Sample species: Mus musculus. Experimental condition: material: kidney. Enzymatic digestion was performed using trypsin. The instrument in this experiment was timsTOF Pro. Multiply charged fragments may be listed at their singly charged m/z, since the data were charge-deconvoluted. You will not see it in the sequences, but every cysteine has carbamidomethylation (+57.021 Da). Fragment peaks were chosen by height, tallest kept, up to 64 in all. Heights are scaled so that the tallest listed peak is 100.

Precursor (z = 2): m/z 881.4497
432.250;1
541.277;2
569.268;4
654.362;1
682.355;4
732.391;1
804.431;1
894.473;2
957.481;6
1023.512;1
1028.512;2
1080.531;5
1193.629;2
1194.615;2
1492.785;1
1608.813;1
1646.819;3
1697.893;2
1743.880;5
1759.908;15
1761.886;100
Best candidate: GPDWILGEM(ox)K(hib)TSGLR [tentative]
Neutral mass: 1760.885 Da
Assigned peaks:
432.250;1 y4
541.277;2 a5
569.268;4 b5
654.362;1 a6
682.355;4 b6
732.391;1 none
804.431;1 none
894.473;2 y7
957.481;6 none
1023.512;1 y8
1028.512;2 none
1080.531;5 y9
1193.629;2 y10
1194.615;2 none
1492.785;1 y12
1608.813;1 none
1646.819;3 none
1697.893;2 none
1743.880;5 none
1759.908;15 none
1761.886;100 precursor